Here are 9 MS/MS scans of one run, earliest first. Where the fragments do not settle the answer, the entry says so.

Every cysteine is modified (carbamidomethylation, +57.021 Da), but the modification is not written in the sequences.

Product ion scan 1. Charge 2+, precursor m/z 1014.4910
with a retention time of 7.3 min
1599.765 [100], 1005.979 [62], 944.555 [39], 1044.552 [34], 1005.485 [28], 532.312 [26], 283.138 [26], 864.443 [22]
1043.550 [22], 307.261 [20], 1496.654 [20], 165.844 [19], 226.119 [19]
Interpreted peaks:
532.312	y4+
1599.765	y14+
864.443	y15++ +K
1496.654	b14+
1005.485	prec-H2O++
1005.979	prec-NH3++
226.119	int(PQ)
Leading candidate: [Acetyl]-SGNKPQAQQQNASDQKEK - 0.60; alternatively something else - 0.40

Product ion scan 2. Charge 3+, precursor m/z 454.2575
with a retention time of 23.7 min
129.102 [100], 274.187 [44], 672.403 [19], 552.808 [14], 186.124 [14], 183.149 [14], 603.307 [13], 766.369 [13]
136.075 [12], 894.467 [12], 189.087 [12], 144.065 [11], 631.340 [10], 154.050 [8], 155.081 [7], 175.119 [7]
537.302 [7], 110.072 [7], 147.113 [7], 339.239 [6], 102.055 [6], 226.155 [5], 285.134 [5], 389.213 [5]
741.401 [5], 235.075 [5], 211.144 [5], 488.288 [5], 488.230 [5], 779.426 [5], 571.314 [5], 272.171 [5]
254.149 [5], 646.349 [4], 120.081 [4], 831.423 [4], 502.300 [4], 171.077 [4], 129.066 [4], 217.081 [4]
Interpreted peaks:
175.119	y1+ +R
274.187	y2+ +V
389.213	y3+ +D
488.288	y4+ +V
603.307	y5+ +D
766.369	y6+ +Y
894.467	y7+ +K
552.808	y9++ +PI
129.066	b2+ +AG
120.081	b3-H2O++
339.239	int(KPI)
502.300	int(PIKY)
136.075	Y immonium
Leading candidate: AGKPIKYDVDVR - 0.99

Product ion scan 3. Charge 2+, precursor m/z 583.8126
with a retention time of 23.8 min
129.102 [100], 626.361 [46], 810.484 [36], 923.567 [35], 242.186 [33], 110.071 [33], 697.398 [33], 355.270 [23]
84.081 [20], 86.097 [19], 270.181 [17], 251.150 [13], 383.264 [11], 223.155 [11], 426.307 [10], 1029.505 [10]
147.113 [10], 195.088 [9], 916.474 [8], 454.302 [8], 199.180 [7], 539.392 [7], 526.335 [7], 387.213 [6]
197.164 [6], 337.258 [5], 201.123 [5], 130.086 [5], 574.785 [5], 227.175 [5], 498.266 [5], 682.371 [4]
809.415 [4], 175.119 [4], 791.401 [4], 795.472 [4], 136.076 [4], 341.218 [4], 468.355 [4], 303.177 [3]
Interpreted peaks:
147.113	y1+ +K
916.474	y9+
251.150	b2+ +HL
129.102	y1-H2O+
130.086	y1-NH3+
223.155	a2+
84.081	K-NH3 immonium
86.097	L/I immonium
110.071	H immonium
Leading candidate: HLDGVVVNGEK - 0.60; alternatively something else - 0.40
Probably mixed in: IKIIAPPERK, charge 2, m/z 582.88; its peaks: b2+ 242.186, b3+ 355.270, b4+ 468.355, b5+ 539.392, y5+ 626.361, y6+ 697.398, y7+ 810.484, y8+ 923.567

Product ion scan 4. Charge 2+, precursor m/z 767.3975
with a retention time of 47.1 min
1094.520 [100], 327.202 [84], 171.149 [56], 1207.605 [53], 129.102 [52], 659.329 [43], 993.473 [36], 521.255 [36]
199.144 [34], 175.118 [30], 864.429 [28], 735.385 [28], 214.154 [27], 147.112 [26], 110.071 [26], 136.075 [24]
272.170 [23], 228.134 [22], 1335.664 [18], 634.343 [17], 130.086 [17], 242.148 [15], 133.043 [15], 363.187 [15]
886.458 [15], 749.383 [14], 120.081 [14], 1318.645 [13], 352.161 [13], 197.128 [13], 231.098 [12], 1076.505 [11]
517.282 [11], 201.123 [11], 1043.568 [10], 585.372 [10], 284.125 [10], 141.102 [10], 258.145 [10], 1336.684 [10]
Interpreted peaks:
147.112	y1+ +K
363.187	y3+ +SE
521.255	y5+ +GT
634.343	y6+ +L
735.385	y7+ +T
864.429	y8+ +E
993.473	y9+ +E
1094.520	y10+ +T
1207.605	y11+ +I
1335.664	y12+ +Q
199.144	b2+ +VV
327.202	b3+ +Q
129.102	y1-H2O+
130.086	y1-NH3+
258.145	y2-H2O+
1076.505	y10-H2O+
1318.645	y12-NH3+
659.329	y12-H2O++
171.149	a2+
214.154	int(QI-CO)
228.134	int(VQ)
231.098	int(TE)
242.148	int(QI)
Leading candidate: VVQITEETLGTSEK - 0.90

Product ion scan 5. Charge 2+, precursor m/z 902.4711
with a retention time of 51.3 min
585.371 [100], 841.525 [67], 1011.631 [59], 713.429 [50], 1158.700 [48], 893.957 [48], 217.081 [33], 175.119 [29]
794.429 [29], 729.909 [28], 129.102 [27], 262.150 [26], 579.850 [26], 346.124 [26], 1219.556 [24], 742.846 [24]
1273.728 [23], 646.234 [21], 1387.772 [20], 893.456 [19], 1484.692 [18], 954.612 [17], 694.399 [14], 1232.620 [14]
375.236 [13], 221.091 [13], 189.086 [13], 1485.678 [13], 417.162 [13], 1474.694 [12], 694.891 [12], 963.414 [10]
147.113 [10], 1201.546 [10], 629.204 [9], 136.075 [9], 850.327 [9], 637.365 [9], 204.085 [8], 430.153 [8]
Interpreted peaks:
175.119	y1+ +R
262.150	y2+ +S
375.236	y3+ +I
585.371	y5+ +PI
713.429	y6+ +Q
841.525	y7+ +K
954.612	y8+ +I
1011.631	y9+ +G
1158.700	y10+ +F
579.850	y10++
1273.728	y11+ +D
637.365	y11++
1387.772	y12+ +N
694.399	y12++
729.909	y13++ +A
794.429	y14++ +E
217.081	b2+ +SE
346.124	b3+ +E
417.162	b4+ +A
646.234	b6+ +ND
850.327	b8+ +FG
963.414	b9+ +I
1219.556	b11+ +KQ
629.204	b6-NH3+
1201.546	b11-H2O+
189.086	a2+
893.456	prec-H2O++
893.957	prec-NH3++
Leading candidate: SEEANDFGIKQPIISR - 0.90

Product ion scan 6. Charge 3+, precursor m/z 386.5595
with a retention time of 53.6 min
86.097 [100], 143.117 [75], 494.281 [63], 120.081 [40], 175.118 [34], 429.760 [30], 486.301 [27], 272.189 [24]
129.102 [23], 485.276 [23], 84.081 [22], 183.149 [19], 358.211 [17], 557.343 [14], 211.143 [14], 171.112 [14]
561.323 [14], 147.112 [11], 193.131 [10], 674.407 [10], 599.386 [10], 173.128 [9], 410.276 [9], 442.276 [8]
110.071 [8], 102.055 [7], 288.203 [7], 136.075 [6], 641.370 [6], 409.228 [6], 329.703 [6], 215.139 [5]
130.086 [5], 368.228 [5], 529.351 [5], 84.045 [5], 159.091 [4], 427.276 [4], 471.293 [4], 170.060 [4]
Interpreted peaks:
175.118	y1+ +R
272.189	y4++ +VLR
329.703	y5++ +D
429.760	y7++ +SL
494.281	y8++ +E
171.112	b2+ +GL
427.276	y3-NH3+
641.370	y5-NH3+
485.276	y8-H2O++
143.117	a2+
84.045	E-H2O immonium
86.097	L/I immonium
102.055	E immonium
Leading candidate: GLESLDVLRR - 0.99
Probably mixed in: KAPLFITPLR, charge 3, m/z 385.91; its peaks: y2+ 288.203, b4+ 410.276, y4+ 486.301, b5+ 557.343, y5+ 599.386

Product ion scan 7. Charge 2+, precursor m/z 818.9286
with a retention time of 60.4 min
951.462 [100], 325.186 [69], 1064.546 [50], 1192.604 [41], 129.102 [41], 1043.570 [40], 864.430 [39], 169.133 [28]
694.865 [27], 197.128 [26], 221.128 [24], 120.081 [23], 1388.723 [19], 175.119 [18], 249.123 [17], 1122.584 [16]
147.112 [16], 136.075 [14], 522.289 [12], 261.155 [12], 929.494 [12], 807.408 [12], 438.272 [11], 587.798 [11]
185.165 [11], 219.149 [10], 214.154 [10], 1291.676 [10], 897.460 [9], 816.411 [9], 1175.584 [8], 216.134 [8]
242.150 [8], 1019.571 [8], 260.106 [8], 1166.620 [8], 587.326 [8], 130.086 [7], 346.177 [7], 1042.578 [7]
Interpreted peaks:
175.119	y1+ +R
587.326	y5+
807.408	y7+ +GY
864.430	y8+ +G
951.462	y9+ +S
1064.546	y10+ +I
1192.604	y11+ +Q
1291.676	y12+ +V
1388.723	y13+ +P
694.865	y13++
249.123	b2+ +TF
346.177	b3+ +P
1175.584	y11-NH3+
587.798	y11-H2O++
221.128	a2+
169.133	int(PV-CO)
197.128	int(PV)
214.154	int(QI-CO)
242.150	int(QI)
325.186	int(PVQ)
438.272	int(PVQI)
120.081	F immonium
136.075	Y immonium
Leading candidate: TFPVQISGGYNAQVR - 0.99

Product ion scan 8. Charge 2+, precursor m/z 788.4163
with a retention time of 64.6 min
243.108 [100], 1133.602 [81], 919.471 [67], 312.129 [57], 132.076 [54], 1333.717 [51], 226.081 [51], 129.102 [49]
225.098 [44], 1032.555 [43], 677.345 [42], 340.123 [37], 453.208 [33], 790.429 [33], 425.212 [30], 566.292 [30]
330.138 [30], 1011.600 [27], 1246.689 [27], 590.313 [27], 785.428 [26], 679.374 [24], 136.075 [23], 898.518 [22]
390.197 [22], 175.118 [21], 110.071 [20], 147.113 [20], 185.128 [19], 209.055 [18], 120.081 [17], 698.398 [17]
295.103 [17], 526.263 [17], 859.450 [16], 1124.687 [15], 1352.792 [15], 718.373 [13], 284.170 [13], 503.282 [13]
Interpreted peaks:
147.113	y1+ +K
390.197	y3+ +NE
503.282	y4+ +L
590.313	y5+ +S
677.345	y6+ +S
790.429	y7+ +L
919.471	y8+ +E
1032.555	y9+ +I
1133.602	y10+ +T
1246.689	y11+ +L
1333.717	y12+ +S
243.108	b2+ +NQ
330.138	b3+ +S
129.102	y1-H2O+
225.098	b2-H2O+
226.081	b2-NH3+
312.129	b3-H2O+
425.212	b4-H2O+
526.263	b5-H2O+
Leading candidate: NQSLTIELSSLNEK - 0.99
Probably mixed in: SHDLLLISPFVAHK, charge 2, m/z 788.95; its peaks: y2+ 284.170, b3+ 340.123, b4+ 453.208, b5+ 566.292, b6+ 679.374, y6+ 698.398, y7+ 785.428, y8+ 898.518, y9+ 1011.600, y10+ 1124.687, y12+ 1352.792

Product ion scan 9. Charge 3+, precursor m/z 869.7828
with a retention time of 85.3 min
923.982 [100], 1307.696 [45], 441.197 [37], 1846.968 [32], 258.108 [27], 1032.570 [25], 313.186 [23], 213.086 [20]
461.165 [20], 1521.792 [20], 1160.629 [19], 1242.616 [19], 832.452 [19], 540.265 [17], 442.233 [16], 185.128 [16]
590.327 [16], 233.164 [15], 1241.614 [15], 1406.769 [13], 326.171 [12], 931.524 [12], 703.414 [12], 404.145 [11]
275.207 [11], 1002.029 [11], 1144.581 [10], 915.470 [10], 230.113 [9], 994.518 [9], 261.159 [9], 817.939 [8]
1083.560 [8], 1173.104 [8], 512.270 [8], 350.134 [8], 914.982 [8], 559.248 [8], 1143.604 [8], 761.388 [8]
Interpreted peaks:
275.207	y2+ +KK
590.327	y4+ +WE
703.414	y5+ +L
832.452	y6+ +E
931.524	y7+ +V
1032.570	y8+ +T
1160.629	y9+ +Q
1307.696	y10+ +F
1406.769	y11+ +V
1521.792	y12+ +D
817.939	y13++ +I
1846.968	y15+ +PD
923.982	y15++
1002.029	y17++ +GV
1083.560	y18++ +Y
185.128	b2+ +AI
313.186	b3+ +Q
442.233	b4+ +E
761.388	b7+ +YGV
1143.604	y9-NH3+
914.982	y15-H2O++
915.470	y15-NH3++
213.086	int(PD)
230.113	int(QT)
258.108	int(QE)
326.171	int(PDI)
350.134	int(EYG)
441.197	int(PDID)
540.265	int(PDIDV)
Leading candidate: AIQEYGVPDIDVFQTVELWEKK - 0.99

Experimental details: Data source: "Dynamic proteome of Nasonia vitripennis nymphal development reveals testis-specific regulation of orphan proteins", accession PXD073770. Organism of origin: Nasonia vitripennis. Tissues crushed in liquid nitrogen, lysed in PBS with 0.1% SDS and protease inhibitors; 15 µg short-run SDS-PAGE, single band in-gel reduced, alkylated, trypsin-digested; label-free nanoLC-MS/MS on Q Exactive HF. Digestion protease: trypsin. Run on Q Exactive HF.